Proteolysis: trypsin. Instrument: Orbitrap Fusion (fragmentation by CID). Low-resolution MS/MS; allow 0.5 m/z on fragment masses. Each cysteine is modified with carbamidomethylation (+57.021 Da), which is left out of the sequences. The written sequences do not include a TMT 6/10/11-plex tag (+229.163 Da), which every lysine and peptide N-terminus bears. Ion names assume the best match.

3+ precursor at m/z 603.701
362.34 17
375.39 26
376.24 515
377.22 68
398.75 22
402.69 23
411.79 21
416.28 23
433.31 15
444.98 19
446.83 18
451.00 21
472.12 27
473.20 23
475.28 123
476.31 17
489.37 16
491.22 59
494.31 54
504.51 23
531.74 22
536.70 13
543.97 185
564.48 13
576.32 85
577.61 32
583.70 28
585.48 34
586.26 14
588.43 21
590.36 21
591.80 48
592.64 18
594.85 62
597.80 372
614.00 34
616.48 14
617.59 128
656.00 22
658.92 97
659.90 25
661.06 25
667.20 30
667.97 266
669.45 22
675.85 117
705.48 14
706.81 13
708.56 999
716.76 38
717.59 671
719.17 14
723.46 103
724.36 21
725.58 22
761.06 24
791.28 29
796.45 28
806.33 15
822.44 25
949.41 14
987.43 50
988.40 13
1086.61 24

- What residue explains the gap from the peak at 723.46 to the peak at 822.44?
  The spacing comes out at 98.98. That corresponds to valine (V), residue mass 99.07.

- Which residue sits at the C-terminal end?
  Residue: lysine (K).

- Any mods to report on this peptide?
  Negative.

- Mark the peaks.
  376.24 is y1 +K | 475.28 is y2 +V | 576.32 is y3 +T | 723.46 is y4 +F | 822.44 is y5 +V | 987.43 is b7 | 494.31 is b7++ | 1086.61 is b8 +V | 543.97 is b8++ | 617.59 is b9++ +F | 667.97 is b10++ +T | 717.59 is b11++ +V | 658.92 is b10-H2O++ | 708.56 is b11-H2O++ | 597.80 is precursor-H2O+++ | 377.22 is y1 iso1 | 476.31 is y2 iso1 | 724.36 is y4 iso1 | 988.40 is b7 iso1

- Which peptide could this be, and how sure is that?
  VYLADPVVFTVK
Match confidence: firm, 99%

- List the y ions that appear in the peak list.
  y1, y2, y3, y4 and y5.